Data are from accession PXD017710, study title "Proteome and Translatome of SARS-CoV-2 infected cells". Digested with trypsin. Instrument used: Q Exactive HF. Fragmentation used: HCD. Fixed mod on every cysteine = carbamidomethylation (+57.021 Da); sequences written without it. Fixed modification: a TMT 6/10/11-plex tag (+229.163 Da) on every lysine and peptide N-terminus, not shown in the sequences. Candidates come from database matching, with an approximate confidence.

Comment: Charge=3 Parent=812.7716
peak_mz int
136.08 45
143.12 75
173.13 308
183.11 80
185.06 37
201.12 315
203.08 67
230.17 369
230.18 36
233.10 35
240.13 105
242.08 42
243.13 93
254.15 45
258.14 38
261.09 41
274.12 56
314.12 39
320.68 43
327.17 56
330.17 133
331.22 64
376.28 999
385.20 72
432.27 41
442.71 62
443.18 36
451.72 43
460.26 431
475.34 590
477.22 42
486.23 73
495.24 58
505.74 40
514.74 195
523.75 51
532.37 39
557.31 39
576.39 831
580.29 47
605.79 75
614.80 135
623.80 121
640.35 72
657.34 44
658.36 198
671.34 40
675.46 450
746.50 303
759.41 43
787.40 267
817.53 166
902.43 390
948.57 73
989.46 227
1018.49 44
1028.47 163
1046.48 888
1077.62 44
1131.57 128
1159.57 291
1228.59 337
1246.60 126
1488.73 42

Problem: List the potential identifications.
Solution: TEPTEDSGISLEMAAVTVK (firm)

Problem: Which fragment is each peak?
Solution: y1 376.28, b8 1046.48, y3 576.39, y2 475.34, y4 675.46, b2 460.26, b6 902.43, whole tag 230.17, b10-H2O 1228.59, int(IS) 201.12, int(IS-CO) 173.13, y5 746.50, b9 1159.57, b5 787.40, b7 989.46, b4 658.36, y6 817.53, b8-H2O 1028.47, int(SLE) 330.17, a9 1131.57, b10 1246.60, int(SGI-H2O) 240.13, int(LE) 243.13, int(IS-H2O) 183.11, y7 948.57, b4-H2O 640.35, int(MA) 203.08, b1 331.22, int(MAA) 274.12, a8 1018.49, y8 1077.62, a5 759.41, b12 1488.73, a2 432.27, int(EM) 261.09, b3 557.31, int(SGI) 258.14, int(PTED) 443.18, int(EM-CO) 233.10

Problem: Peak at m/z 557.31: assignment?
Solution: m/z 557.31 is due to b3, that is, the first 3 residues (TEP), charge 1+.

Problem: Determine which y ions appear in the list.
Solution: y1, y2, y3, y4, y5, y6, y7 and y8.